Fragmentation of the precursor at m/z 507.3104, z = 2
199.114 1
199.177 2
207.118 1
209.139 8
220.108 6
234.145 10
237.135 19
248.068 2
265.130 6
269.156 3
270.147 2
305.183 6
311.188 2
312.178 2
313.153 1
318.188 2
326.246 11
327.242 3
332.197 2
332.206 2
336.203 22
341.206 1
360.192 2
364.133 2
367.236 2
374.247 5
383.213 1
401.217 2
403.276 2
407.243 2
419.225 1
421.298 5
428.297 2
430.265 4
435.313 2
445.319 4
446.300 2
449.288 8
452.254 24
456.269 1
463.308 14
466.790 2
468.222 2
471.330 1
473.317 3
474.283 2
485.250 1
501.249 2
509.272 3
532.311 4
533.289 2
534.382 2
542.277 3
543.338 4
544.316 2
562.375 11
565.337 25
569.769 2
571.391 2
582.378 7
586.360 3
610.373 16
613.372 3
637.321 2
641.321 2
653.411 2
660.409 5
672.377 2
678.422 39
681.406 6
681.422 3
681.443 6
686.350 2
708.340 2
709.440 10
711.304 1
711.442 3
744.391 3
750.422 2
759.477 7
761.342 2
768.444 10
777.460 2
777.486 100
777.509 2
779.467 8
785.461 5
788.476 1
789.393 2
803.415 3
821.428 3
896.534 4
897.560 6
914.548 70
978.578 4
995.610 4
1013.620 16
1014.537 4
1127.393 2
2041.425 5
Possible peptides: {"VHVLLFASK": 0.99}
Modified residues: none; Mass error: -0.7 ppm; Cleavages seen: 7 of 8; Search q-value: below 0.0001
Annotation: 777.486 = y7, 914.548 = y8, 678.422 = y6, 565.337 = y5, 452.254 = y4, 336.203 = b3, 237.135 = b2, 1013.620 = parent, 562.375 = b5, 326.246 = internal-VLL, 709.440 = b6, 234.145 = y2, 449.288 = b4, 209.139 = a2, 759.477 = y7-H2O, 305.183 = y3, 681.443 = a6, 374.247 = internal-LLF, 660.409 = y6-H2O, 896.534 = y8-H2O, 332.197 = internal-LFA

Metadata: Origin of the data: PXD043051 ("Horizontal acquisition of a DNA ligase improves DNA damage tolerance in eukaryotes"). Source species: Adineta vaga. Digestion protease: trypsin. Instrument used: timsTOF Pro.